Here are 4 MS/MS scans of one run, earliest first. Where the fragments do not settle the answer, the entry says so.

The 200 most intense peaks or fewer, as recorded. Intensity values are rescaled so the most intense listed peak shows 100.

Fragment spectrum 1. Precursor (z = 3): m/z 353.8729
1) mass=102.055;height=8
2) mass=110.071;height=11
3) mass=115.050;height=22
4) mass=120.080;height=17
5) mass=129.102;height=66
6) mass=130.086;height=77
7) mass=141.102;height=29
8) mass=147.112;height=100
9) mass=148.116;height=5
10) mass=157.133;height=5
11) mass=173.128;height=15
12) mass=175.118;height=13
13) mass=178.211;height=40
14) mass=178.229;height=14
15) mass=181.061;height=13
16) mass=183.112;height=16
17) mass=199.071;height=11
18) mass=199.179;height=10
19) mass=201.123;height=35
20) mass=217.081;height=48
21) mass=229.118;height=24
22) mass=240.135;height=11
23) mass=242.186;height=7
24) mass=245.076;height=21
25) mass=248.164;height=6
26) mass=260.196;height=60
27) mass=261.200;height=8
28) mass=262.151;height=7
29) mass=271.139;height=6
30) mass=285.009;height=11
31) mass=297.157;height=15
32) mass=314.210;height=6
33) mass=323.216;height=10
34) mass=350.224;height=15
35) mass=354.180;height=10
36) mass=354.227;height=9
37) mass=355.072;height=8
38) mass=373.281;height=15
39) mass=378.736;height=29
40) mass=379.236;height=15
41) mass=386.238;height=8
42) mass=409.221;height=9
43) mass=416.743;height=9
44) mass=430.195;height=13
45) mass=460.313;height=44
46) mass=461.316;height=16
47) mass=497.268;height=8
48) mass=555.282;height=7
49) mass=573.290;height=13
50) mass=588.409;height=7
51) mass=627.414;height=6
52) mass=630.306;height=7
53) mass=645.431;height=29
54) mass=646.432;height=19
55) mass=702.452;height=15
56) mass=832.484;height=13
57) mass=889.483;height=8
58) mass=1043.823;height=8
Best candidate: no peptide assigned
Neutral mass: 1058.597 Da

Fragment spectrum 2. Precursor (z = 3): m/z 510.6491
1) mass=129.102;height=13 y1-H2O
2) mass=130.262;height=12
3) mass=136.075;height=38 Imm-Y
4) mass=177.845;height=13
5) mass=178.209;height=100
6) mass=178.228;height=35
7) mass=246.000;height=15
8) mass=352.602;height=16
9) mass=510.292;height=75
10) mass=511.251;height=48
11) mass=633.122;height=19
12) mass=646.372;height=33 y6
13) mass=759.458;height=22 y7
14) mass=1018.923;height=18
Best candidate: KIPGIYVLSLEIGK - 0.60
Neutral mass: 1528.925 Da

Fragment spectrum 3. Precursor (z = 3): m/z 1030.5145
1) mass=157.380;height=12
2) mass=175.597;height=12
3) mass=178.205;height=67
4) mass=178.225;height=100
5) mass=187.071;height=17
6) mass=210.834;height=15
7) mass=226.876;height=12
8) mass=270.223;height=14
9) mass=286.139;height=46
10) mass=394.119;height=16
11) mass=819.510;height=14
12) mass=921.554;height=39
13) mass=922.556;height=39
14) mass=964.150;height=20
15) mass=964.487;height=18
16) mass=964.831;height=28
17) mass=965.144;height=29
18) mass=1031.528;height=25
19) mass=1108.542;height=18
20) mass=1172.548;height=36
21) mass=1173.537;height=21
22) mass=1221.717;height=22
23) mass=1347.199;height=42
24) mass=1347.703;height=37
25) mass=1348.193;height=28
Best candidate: no reliable match
Neutral mass: 3088.522 Da

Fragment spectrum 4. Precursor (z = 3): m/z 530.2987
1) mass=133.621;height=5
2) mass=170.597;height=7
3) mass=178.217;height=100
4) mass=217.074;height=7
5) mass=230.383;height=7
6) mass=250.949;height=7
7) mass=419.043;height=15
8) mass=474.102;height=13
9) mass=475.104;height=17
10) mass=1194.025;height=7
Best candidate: no peptide assigned
Neutral mass: 1587.874 Da

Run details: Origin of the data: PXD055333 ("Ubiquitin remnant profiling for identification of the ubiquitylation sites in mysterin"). Taxon: Homo sapiens. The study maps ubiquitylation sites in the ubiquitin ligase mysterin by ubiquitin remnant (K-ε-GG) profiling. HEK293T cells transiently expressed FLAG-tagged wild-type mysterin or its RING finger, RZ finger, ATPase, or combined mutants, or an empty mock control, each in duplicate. Conditions of this sample: strain: HEK293T; material: cells; genotype: mysterin RING finger mutant (H4014N) overexpression; extract: K-ε-GG ubiquitin remnant peptide enrichment. Protease for the digest: trypsin. For these measurements the instrument was Orbitrap Fusion Lumos and fragmentation was done by HCD.